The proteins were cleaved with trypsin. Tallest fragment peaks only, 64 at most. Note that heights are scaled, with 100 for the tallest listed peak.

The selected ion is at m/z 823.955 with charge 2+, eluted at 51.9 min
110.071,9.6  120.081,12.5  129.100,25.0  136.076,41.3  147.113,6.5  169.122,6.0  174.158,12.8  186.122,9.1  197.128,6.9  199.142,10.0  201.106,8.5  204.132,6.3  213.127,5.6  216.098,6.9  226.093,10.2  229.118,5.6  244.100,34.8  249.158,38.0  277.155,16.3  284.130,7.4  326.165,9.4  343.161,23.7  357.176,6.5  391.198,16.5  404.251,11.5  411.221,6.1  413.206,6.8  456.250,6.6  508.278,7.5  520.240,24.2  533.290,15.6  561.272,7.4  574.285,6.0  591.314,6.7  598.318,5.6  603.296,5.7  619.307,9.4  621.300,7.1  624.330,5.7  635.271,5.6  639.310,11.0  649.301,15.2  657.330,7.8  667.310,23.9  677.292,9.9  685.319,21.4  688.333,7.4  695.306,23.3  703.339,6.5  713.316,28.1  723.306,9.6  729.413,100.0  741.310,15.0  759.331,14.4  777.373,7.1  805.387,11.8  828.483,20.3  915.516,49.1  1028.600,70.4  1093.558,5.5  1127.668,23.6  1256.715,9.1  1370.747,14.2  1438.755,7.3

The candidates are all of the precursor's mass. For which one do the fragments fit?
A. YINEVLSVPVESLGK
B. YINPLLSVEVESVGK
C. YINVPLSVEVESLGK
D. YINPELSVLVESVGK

The answer is A. A count of matched b and y ions gives 15 for A, 6 for B, 8 for C and 6 for D.

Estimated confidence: confident, 99%
Peaks accounted for:
- 136.076: imm(Y)
- 147.113: y1
- 186.122: y2-H2O
- 197.128: internal VP
- 204.132: y2
- 229.118: internal EV
- 249.158: a2
- 277.155: b2
- 343.161: internal NEV
- 357.176: internal INE
- 391.198: b3
- 404.251: y4
- 413.206: internal PVES
- 520.240: b4
- 533.290: y5
- 591.314: a5
- 619.307: b5
- 729.413: y7
- 828.483: y8
- 915.516: y9
- 1028.600: y10
- 1127.668: y11
- 1256.715: y12
- 1370.747: y13